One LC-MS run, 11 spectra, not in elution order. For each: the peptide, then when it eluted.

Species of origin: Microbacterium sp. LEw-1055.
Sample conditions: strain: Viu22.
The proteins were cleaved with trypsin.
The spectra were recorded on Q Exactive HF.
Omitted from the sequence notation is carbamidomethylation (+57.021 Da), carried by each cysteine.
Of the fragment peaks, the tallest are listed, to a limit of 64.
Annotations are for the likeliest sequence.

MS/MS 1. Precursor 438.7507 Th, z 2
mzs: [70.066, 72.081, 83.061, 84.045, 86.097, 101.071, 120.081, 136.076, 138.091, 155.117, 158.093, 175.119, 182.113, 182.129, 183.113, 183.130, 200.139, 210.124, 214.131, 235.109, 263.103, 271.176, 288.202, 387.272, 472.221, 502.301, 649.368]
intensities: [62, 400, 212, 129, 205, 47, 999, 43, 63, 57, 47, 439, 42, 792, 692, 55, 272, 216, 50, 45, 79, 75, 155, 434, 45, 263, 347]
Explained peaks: 72.081 (imm(V)), 84.045 (imm(Q-NH3)), 86.097 (imm(L/I)), 101.071 (a1), 120.081 (imm(F)), 158.093 (y1-NH3), 175.119 (y1), 200.139 (a2), 210.124 (b2-H2O), 235.109 (int(FD-CO)), 263.103 (int(FD)), 271.176 (y2-NH3), 288.202 (y2), 387.272 (y3), 472.221 (b4-H2O), 502.301 (y4), 649.368 (y5)
Proposed sequence: QVFDVIR
Reliability: 99%
RT (min): 60.9

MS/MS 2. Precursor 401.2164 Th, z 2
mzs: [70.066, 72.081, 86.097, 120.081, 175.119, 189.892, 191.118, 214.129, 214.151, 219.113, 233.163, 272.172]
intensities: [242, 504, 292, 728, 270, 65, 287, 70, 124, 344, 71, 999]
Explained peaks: 70.066 (imm(P)), 72.081 (imm(V)), 120.081 (imm(F)), 175.119 (y1), 191.118 (a2), 219.113 (b2), 272.172 (y2)
Proposed sequence: FAVPDPR
Reliability: 90%
RT (min): 49.0

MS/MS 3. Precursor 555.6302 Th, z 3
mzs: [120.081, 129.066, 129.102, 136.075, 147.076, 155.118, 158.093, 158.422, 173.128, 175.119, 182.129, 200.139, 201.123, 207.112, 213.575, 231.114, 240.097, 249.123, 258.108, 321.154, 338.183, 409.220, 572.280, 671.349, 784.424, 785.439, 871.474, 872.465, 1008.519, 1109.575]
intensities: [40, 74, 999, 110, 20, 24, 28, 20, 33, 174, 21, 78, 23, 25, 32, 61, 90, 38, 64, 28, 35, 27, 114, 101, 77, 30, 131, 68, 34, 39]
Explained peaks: 136.075 (imm(Y)), 158.093 (y1-NH3), 175.119 (y1), 182.129 (b2-H2O), 200.139 (b2), 321.154 (y2-NH3), 338.183 (y2), 409.220 (y3), 572.280 (y4), 671.349 (y5), 784.424 (y6), 871.474 (y7), 1008.519 (y8), 1109.575 (y9)
Proposed sequence: AKEQVTHSLVYAYR
Reliability: 98%
RT (min): 37.7

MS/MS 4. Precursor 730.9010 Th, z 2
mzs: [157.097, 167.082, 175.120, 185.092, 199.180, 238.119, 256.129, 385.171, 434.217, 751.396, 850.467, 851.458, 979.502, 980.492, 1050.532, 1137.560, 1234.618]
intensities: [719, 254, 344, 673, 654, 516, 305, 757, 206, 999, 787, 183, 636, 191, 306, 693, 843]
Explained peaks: 157.097 (int(VG)), 167.082 (int(PS-H2O)), 175.120 (y1), 185.092 (int(PS)), 199.180 (a2), 238.119 (int(PSA-H2O)), 256.129 (int(PSA)), 385.171 (int(PSAE)), 434.217 (y4), 751.396 (y7), 850.467 (y8), 979.502 (y9), 1050.532 (y10), 1137.560 (y11), 1234.618 (y12)
Proposed sequence: LLPSAEVGFLGMAR
Reliability: 99%
RT (min): 96.8

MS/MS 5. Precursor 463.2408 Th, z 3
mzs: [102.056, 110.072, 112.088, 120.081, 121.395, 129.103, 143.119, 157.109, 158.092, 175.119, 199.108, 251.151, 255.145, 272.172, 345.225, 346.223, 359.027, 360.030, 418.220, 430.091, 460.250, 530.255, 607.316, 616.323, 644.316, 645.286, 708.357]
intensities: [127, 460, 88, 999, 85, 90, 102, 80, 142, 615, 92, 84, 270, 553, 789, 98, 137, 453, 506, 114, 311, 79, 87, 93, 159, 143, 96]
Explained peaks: 110.072 (imm(H)), 112.088 (imm(R-NH3)), 120.081 (imm(F)), 157.109 (y1-H2O), 158.092 (y1-NH3), 175.119 (y1), 251.151 (b2), 345.225 (y3), 460.250 (y4), 607.316 (y5), 708.357 (y6)
Proposed sequence: LHRGDTTFDGLR
Reliability: 99%
RT (min): 32.9

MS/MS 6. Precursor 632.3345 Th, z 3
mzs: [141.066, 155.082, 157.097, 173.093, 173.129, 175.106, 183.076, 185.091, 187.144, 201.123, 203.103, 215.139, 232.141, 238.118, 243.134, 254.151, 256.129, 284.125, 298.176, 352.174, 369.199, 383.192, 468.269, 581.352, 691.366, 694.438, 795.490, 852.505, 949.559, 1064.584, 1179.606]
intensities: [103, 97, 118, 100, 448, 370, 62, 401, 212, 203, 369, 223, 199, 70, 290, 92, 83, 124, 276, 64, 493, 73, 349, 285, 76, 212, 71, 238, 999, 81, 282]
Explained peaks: 155.082 (int(PG)), 173.093 (int(AT)), 173.129 (int(TV-CO)), 175.106 (a2), 185.091 (b2-H2O), 187.144 (int(TI-CO)), 201.123 (int(TV)), 203.103 (b2), 215.139 (int(TI)), 232.141 (y2), 238.118 (int(PGT-H2O)), 243.134 (int(IE)), 256.129 (int(PGT)), 298.176 (b3-H2O), 352.174 (y3-NH3), 369.199 (y3), 468.269 (y4), 581.352 (y5), 694.438 (y6), 795.490 (y7), 852.505 (y8), 949.559 (y9), 1064.584 (y10), 1179.606 (y11)
Proposed sequence: TTIEATVDDPGTILVHGR
Reliability: 99%
RT (min): 71.3

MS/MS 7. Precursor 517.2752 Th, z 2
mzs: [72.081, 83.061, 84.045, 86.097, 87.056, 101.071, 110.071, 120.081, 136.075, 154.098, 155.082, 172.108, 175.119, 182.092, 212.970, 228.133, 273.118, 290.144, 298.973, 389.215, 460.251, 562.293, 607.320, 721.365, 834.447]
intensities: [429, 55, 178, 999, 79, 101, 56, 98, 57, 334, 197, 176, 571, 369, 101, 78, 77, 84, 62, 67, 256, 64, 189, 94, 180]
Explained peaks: 72.081 (imm(V)), 84.045 (imm(Q-NH3)), 86.097 (imm(L/I)), 87.056 (imm(N)), 101.071 (a1), 120.081 (imm(F)), 172.108 (a2), 175.119 (y1), 182.092 (b2-H2O), 228.133 (int(LN)), 273.118 (y2-NH3), 290.144 (y2), 389.215 (y3), 460.251 (y4), 607.320 (y5), 721.365 (y6), 834.447 (y7)
Proposed sequence: QALNFAVDR
Reliability: 99%
RT (min): 55.0

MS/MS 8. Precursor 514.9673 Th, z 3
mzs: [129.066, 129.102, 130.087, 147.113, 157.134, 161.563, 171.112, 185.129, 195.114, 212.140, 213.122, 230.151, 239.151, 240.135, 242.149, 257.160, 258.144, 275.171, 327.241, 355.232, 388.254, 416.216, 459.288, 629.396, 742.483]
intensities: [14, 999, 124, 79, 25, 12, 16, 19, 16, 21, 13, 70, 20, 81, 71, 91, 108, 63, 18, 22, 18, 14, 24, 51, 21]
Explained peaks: 129.102 (y1-H2O), 130.087 (y1-NH3), 147.113 (y1), 212.140 (b2-H2O), 213.122 (b2-NH3), 230.151 (b2), 242.149 (int(GLA)), 257.160 (y2-H2O), 258.144 (y2-NH3), 275.171 (y2), 355.232 (int(LGLA)), 388.254 (y3), 416.216 (b4), 459.288 (y4), 629.396 (y6), 742.483 (y7)
Proposed sequence: TKADQEKLGLAIQK
Reliability: 99%
RT (min): 32.0

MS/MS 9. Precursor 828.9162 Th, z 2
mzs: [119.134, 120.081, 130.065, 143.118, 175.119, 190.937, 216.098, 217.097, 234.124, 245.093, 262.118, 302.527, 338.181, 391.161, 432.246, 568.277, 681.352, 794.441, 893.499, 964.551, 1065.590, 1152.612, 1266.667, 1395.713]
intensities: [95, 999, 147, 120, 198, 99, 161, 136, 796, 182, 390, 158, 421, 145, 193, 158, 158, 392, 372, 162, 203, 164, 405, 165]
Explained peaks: 120.081 (imm(F)), 175.119 (y1), 234.124 (a2), 245.093 (b2-NH3), 262.118 (b2), 338.181 (y2), 391.161 (b3), 568.277 (y4), 681.352 (y5), 794.441 (y6), 893.499 (y7), 964.551 (y8), 1065.590 (y9), 1152.612 (y10), 1266.667 (y11), 1395.713 (y12)
Proposed sequence: NFENSTAVLLTEYR
Reliability: 99%
RT (min): 89.8

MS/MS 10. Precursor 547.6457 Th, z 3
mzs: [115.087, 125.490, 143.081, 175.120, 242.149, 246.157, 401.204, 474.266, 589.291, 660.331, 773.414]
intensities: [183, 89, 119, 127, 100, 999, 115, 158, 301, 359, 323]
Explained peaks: 115.087 (a2), 143.081 (b2), 175.120 (y1), 242.149 (b3), 246.157 (y2), 401.204 (int(LSEA)), 474.266 (y4), 589.291 (y5), 660.331 (y6), 773.414 (y7)
Proposed sequence: AAVLSEALLLADLDAR
Reliability: 99%
RT (min): 116.9

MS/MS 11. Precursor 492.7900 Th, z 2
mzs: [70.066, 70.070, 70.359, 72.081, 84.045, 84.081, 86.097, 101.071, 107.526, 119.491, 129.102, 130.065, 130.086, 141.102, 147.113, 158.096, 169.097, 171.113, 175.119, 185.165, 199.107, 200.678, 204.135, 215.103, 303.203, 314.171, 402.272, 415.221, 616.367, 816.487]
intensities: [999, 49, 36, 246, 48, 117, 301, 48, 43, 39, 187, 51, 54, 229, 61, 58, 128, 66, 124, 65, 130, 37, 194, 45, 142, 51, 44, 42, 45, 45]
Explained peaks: 70.066 (imm(P)), 72.081 (imm(V)), 84.081 (imm(K-NH3)), 129.102 (y1-H2O), 130.086 (y1-NH3), 141.102 (a2), 147.113 (y1), 169.097 (b2), 171.113 (int(PT-CO)), 199.107 (int(PT)), 204.135 (y2), 215.103 (int(VD)), 303.203 (y3), 314.171 (int(VDV)), 402.272 (y4), 415.221 (int(TVDV)), 616.367 (y6), 816.487 (y8)
Proposed sequence: APTVDVVVGK
Reliability: 99%
RT (min): 45.9